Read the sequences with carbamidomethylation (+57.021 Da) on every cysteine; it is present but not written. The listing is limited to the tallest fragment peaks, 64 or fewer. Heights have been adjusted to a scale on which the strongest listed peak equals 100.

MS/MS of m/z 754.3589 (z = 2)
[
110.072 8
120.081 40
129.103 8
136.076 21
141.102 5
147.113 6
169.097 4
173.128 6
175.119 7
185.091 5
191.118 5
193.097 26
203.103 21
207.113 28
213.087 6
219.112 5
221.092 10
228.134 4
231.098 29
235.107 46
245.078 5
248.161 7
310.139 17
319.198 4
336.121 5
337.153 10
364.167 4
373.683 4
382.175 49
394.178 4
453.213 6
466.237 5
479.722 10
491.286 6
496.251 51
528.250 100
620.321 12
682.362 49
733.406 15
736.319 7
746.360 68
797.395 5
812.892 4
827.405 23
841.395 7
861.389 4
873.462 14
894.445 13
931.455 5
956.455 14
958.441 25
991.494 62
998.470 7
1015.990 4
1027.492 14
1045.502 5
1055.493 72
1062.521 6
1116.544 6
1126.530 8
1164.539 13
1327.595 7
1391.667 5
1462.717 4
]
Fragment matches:
ion	m/z
y1+	175.119
y6+	746.360
y6++	373.683
y7+	861.389
y8+	958.441
y8++	479.722
y9+	1055.493
y9++	528.250
y10+	1126.530
b2+	235.107
b3+	382.175
b4+	453.213
y6-CH4SO+	682.362
y7-CH4SO+	797.395
y8-CH4SO+	894.445
y9-CH4SO+	991.494
y9-CH4SO++	496.251
b3-H2O+	364.167
b8-H2O+	841.395
a2+	207.113
int(AP-CO)	141.102
int(AP)	169.097
int(PD-CO)	185.091
int(FA-CO)	191.118
int(PD)	213.087
int(FA)	219.112
int(PPD)	310.139
immonium F	120.081
Potential peptides:
  SFFAPPDPQAQM[Oxidation]R 0.90
Modifications: oxidation on M12; Theoretical neutral mass: 1506.6925 Da; Intensity explained: 67%; Bonds covered: 7 of 12; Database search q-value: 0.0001; Source protein: Vacuolar protein-sorting-associated protein 24 (SMACR_02473, A0A8S8ZM41); Precursor neutral mass: 1506.703 Da

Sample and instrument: The sample derives from Sordaria macrospora. Sample conditions: strain: R19027 (wild type); genotype: wild type; genome: PRJNA391581; material: mycelium; time: 7 days; medium: BMM liquid medium; method: trypsin digestion, pH 8. enzyme=trypsin.